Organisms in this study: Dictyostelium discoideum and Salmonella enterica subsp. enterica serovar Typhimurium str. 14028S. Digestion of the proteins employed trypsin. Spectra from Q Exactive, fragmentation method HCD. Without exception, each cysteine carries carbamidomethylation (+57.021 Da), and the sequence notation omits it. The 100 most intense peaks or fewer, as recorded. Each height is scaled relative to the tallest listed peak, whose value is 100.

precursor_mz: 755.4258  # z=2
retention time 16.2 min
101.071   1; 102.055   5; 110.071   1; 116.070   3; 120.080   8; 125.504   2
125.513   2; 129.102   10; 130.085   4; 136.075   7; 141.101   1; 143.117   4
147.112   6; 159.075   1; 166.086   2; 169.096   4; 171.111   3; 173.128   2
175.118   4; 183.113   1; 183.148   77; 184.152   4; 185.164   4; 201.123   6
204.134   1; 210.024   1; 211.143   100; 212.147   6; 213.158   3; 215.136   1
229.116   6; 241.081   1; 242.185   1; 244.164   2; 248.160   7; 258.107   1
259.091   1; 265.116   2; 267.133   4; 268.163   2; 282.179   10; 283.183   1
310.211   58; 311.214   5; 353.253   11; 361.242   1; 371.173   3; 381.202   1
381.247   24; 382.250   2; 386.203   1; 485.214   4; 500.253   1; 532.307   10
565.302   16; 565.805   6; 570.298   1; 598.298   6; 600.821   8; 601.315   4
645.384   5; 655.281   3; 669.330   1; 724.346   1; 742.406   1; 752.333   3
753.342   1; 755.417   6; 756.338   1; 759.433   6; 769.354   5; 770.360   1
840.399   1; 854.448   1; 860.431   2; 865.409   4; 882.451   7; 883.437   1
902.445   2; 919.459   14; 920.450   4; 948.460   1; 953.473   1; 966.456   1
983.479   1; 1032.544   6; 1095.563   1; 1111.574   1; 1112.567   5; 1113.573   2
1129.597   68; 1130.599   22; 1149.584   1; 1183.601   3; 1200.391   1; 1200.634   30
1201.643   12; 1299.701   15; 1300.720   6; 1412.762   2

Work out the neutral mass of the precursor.
Computed: 1508.837 Da. Method: (m/z − 1.00728) × 2.

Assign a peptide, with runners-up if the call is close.
PLVAPICNLGNITK
ID confidence: almost certain, 99%
Other possibilities: none found

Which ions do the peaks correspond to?
y1 = 147.112; y2 = 248.160; y3 = 361.242; y5 = 532.307; y6 = 645.384; y7 = 759.433; y8 = 919.459; y9 = 1032.544; y10 = 1129.597; y10 2+ = 565.302; y11 = 1200.634; y11 2+ = 600.821; y12 = 1299.701; b2 = 211.143; b3 = 310.211; b4 = 381.247; y1-H2O = 129.102; y1-NH3 = 130.085; y7-NH3 = 742.406; y10-NH3 = 1112.567; y11-NH3 = 1183.601; a2 = 183.148; a4 = 353.253; prec 2+ = 755.417; internal AP-CO = 141.101; internal VA-CO = 143.117; internal AP = 169.096; internal VA = 171.111; internal LV-CO = 185.164; internal LV = 213.158; internal IT = 215.136; internal VAP = 268.163; internal API = 282.179; internal PIC = 371.173; internal GNIT = 386.203; internal PICN = 485.214; internal PICNL = 598.298; a2 13C = 184.152; b2 13C = 212.147; internal API 13C = 283.183; b3 13C = 311.214; b4 13C = 382.250; y10 2+ 13C = 565.805; y10-NH3 13C = 1113.573; y10 13C = 1130.599; y11 13C = 1201.643

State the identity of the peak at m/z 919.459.
Ion y8 is the peak at m/z 919.459: the last 8 residues (CNLGNITK), charge 1+.

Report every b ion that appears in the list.
b2, b3 and b4.

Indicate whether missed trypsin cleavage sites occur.
Zero.